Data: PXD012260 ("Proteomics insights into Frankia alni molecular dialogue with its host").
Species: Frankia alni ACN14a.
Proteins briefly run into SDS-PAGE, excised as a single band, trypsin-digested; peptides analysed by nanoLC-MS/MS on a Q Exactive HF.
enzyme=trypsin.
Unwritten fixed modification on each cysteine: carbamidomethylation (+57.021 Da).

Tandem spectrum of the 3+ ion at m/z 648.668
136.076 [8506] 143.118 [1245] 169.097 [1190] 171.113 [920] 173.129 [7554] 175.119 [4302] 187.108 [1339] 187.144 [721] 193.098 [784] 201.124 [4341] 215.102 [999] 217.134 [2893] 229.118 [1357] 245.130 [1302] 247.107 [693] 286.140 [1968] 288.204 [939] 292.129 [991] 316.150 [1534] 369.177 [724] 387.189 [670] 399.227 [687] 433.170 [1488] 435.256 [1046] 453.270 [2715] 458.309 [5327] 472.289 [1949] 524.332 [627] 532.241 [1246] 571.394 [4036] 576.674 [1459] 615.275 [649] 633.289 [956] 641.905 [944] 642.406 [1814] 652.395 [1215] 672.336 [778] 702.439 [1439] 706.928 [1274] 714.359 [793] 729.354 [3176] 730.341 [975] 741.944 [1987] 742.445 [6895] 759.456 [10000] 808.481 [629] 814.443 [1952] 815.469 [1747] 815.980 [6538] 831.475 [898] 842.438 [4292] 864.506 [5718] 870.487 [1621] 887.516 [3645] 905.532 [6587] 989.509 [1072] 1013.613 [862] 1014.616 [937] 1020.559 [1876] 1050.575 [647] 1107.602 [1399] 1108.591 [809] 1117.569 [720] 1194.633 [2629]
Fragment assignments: 136.076 imm Y, 143.118 internal LG-CO, 169.097 internal VS-H2O, 171.113 internal LG, 173.129 a2, 175.119 y1, 187.108 internal VS, 201.124 b2, 215.102 internal VD, 286.140 internal VDA, 288.204 y2, 292.129 internal YQ, 316.150 b3, 369.177 b4-H2O, 387.189 b4, 458.309 y4, 532.241 b5-H2O, 571.394 y5, 633.289 b6-H2O, 702.439 y6, 759.456 y7, 870.487 y8-NH3, 887.516 y8, 1050.575 y9, 1107.602 y10, 1194.633 y11
Peptide call: TVDAYTVSGYQGMLGLIR
ID confidence: 99%
PTMs: none; Explained intensity: 49%; Backbone bonds with an ion: 13 of 17; Observed mass: 1942.982 Da; Order not shown by the fragments: T1-V2, Y5-V7, G15-L16